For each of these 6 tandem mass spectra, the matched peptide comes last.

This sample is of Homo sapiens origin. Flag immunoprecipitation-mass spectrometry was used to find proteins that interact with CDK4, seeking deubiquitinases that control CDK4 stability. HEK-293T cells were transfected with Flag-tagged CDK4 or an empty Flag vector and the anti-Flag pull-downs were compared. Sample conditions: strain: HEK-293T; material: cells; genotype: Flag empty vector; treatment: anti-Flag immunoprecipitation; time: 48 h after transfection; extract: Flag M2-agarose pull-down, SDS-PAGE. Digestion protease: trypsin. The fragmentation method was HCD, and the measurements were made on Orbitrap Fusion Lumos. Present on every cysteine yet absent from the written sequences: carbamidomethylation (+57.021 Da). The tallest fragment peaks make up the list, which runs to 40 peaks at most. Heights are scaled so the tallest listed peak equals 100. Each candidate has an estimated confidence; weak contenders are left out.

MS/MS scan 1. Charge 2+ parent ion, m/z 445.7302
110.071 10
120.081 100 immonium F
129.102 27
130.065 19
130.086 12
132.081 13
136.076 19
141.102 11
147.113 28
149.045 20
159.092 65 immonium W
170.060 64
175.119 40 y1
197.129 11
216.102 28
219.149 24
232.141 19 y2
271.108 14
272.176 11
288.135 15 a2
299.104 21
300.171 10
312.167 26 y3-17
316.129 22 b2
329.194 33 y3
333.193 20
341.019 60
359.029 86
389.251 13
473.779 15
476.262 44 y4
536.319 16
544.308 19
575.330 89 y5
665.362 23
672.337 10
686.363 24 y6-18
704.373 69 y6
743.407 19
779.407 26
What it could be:
#1 WEVFPGR | very strong
Chemical formula: C43H59N11O10
Mass error: +1.4 ppm
Neutral mass: 889.446 Da

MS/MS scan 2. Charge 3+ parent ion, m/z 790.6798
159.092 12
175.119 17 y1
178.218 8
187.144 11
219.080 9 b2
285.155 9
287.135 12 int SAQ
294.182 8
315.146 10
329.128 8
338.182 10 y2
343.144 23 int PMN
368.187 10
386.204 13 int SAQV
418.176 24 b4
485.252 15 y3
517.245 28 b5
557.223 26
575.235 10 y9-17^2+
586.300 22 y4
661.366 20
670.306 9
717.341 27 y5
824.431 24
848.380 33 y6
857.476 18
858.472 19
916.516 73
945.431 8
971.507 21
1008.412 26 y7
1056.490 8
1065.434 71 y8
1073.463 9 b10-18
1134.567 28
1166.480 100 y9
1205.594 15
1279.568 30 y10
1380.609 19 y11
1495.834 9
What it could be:
#1 MSAQVPMNMTITGCMMTFYR | very strong
Chemical formula: C99H160N26O29S6
Mass error: +0.3 ppm
Protein match: Sideroflexin-1 (SFXN1, Q9H9B4)
Taxon: Homo sapiens
Neutral mass: 2369.018 Da

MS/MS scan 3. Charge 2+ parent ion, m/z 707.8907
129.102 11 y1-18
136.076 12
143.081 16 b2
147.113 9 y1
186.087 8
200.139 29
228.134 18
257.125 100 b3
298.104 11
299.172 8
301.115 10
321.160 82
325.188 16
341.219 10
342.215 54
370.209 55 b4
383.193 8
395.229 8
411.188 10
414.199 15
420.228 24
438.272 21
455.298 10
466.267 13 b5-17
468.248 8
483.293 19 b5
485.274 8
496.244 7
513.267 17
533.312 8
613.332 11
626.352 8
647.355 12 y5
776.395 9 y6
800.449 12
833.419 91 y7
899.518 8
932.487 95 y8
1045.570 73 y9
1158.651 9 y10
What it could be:
#1 AANILVGERLACK | strong
Chemical formula: C60H107N19O18S
Mass error: -6.6 ppm
Protein match: Tyrosine-protein kinase Fgr (FGR, P09769)
Taxon: Homo sapiens
Neutral mass: 1413.767 Da

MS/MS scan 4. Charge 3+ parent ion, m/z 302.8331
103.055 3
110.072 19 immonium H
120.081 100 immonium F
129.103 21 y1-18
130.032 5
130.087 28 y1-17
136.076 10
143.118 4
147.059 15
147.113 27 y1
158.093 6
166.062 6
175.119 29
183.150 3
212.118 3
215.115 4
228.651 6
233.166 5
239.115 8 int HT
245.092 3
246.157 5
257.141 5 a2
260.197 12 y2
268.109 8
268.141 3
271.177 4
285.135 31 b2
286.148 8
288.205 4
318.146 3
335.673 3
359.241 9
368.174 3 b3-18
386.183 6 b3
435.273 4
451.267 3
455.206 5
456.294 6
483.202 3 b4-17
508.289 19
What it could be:
#1 FHTNFLK | very strong
Chemical formula: C44H63N11O10
Mass error: +1.7 ppm
Protein match: FERM, ARHGEF and pleckstrin domain-containing protein 1 (FARP1, Q9Y4F1)
Taxon: Homo sapiens
Neutral mass: 905.477 Da

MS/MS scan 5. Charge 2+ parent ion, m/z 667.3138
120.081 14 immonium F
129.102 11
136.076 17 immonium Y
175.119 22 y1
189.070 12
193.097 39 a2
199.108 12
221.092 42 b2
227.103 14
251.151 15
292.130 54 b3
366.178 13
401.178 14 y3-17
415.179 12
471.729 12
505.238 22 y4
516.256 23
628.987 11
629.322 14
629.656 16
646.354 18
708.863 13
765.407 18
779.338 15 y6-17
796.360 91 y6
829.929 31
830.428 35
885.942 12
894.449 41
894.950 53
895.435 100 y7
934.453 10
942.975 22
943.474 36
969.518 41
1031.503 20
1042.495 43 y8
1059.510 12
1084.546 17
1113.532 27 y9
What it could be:
#1 GYAFVQYSNER | very strong
Chemical formula: C60H84N16O19
Mass error: +2.4 ppm
Protein match: RNA-binding protein Raly (RALY, Q9UKM9)
Taxon: Homo sapiens
Neutral mass: 1332.613 Da

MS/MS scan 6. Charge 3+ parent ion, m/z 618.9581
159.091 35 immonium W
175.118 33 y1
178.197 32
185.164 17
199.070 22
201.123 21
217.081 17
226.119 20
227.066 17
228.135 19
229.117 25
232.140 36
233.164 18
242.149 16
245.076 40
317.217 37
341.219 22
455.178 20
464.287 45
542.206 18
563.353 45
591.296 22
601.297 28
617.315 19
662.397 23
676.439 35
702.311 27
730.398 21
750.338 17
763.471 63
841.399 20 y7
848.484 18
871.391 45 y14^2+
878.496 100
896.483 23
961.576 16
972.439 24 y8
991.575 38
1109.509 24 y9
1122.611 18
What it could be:
#1 IGWNFQHMMMFSGLR | strong
Chemical formula: C84H123N23O19S3
Mass error: -0.2 ppm
Protein match: Sodium/hydrogen exchanger 7 (SLC9A7, Q96T83)
Taxon: Homo sapiens
Neutral mass: 1853.852 Da